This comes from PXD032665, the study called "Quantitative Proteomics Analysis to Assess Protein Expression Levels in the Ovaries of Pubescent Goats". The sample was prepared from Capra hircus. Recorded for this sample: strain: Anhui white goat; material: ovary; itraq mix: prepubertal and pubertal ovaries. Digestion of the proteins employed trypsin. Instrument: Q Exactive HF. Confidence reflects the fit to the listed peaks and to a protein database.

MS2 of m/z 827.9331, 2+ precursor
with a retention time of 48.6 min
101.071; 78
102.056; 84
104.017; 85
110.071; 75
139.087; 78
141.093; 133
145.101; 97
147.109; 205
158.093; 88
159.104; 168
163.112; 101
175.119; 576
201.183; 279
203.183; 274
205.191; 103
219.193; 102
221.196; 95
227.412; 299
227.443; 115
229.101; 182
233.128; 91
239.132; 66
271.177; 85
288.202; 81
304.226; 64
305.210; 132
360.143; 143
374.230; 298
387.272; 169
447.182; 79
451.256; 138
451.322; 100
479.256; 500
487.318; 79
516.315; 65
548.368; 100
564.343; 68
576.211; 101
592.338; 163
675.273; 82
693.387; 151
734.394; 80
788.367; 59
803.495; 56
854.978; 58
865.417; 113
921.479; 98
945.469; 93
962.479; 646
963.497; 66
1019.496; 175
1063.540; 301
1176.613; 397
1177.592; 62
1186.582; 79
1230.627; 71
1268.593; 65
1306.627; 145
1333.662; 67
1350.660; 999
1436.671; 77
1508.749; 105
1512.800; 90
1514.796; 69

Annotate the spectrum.
102.06 immonium E; 158.09 y(1)-NH3; 175.12 y(1); 271.18 y(2)-NH3; 288.20 y(2); 305.21 whole tag; 360.14 int(PMM); 387.27 y(3); 451.26 a(1); 479.26 b(1); 516.32 y(4); 564.34 a(2); 576.21 int(PMMSE); 592.34 b(2); 693.39 b(3); 734.39 y(6); 865.42 y(7); 921.48 b(5); 945.47 y(8)-NH3; 962.48 y(8); 1063.54 y(9); 1176.61 y(10); 1268.59 b(8)

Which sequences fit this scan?
(+304.21)-C(+71.04)LTPMMSEVIR [90%]

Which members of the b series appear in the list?
b1, b2, b3, b5 and b8.

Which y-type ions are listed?
y1, y2, y3, y4, y6, y7, y8, y9 and y10.